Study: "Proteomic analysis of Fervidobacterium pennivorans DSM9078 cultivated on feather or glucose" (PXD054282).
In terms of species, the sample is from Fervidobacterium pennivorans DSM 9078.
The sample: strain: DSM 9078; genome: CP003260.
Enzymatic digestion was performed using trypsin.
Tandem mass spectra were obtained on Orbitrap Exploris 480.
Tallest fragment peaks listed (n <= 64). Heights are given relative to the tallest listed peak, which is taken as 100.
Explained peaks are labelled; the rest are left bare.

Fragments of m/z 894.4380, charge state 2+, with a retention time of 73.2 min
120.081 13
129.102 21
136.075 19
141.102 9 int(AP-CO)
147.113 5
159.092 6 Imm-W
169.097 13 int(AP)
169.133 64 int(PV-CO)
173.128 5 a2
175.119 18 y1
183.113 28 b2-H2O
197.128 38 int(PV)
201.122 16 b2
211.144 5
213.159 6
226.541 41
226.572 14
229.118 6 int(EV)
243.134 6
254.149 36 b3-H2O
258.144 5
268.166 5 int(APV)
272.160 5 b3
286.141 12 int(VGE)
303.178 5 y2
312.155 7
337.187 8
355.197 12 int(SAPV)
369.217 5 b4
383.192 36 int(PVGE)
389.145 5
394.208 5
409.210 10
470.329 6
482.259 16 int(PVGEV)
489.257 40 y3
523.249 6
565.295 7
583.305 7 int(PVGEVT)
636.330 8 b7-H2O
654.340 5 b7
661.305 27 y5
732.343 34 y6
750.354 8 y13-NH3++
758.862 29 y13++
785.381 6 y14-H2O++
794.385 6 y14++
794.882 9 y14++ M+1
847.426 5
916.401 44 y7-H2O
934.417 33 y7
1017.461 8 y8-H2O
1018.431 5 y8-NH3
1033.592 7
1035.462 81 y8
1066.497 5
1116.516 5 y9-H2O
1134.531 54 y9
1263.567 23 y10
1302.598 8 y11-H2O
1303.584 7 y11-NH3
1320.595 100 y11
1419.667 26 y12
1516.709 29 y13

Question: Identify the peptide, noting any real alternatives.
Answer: LSAPVGEVTW[Oxidation]AGDWQR
Estimated probability: 0.90

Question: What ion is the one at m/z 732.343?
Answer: m/z 732.343 is identified as y6, representing the last 6 residues (AGDWQR), charge 1+.

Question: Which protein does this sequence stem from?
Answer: ABC-type dipeptide transport system, periplasmic component (Ferpe_0409, H9UAK6), residues 468 to 483.

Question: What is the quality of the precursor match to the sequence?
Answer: Taking 894.4392 as the calculated m/z, the error equals -1.3 ppm.